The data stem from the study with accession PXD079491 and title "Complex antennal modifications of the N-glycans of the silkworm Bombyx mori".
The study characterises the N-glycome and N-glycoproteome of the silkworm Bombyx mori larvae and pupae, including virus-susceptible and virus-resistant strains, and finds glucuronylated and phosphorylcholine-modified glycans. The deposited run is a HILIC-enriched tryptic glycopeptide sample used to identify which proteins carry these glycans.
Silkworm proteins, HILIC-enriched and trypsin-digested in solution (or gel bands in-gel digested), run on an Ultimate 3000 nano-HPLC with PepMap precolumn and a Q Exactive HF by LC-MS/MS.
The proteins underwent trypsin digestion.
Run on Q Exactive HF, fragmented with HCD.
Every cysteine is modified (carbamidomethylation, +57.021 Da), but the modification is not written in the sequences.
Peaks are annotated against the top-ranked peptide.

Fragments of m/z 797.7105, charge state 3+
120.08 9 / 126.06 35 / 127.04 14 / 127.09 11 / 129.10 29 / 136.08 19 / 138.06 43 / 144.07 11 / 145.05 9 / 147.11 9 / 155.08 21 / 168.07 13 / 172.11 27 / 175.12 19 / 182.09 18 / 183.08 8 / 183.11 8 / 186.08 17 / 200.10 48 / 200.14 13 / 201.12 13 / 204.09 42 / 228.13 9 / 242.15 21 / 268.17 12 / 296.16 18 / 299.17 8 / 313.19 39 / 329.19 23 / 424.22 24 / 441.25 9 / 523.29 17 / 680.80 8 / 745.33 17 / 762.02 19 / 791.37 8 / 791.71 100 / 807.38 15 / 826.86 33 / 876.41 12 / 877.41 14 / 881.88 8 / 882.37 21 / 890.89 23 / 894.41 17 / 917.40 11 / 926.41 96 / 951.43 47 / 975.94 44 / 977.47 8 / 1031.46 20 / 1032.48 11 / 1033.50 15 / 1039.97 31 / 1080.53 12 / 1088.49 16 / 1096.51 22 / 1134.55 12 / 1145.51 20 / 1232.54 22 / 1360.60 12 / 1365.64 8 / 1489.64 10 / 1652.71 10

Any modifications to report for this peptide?
None to report.

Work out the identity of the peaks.
175.12 y1, 329.19 y3, 807.38 y9, 894.41 y10, 951.43 y11, 1088.49 y12, 1145.51 y13, 1232.54 y14, 1360.60 y15, 680.80 y15²⁺, 1489.64 y16, 745.33 y16²⁺, 1652.71 y17, 826.86 y17²⁺, 890.89 y18²⁺, 926.41 y19²⁺, 975.94 y20²⁺, 1039.97 y21²⁺, 1096.51 y22²⁺, 200.10 b2, 313.19 b3, 441.25 b4, 881.88 y18-H2O²⁺, 882.37 y18-NH3²⁺, 917.40 y19-H2O²⁺, 1031.46 y21-NH3²⁺, 182.09 b2-H2O, 183.08 b2-NH3, 296.16 b3-NH3, 424.22 b4-NH3, 523.29 b5-NH3, 172.11 a2, 791.71 prec-H2O³⁺, 127.09 internal PG-CO, 155.08 internal PG, 200.14 internal QV-CO, 228.13 internal QV, 242.15 internal IQ, 299.17 internal QVA, 136.08 imm Y

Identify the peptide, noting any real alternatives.
QAIQVAQYEQSGHGSGGSGGYPGR
Estimated confidence: 0.99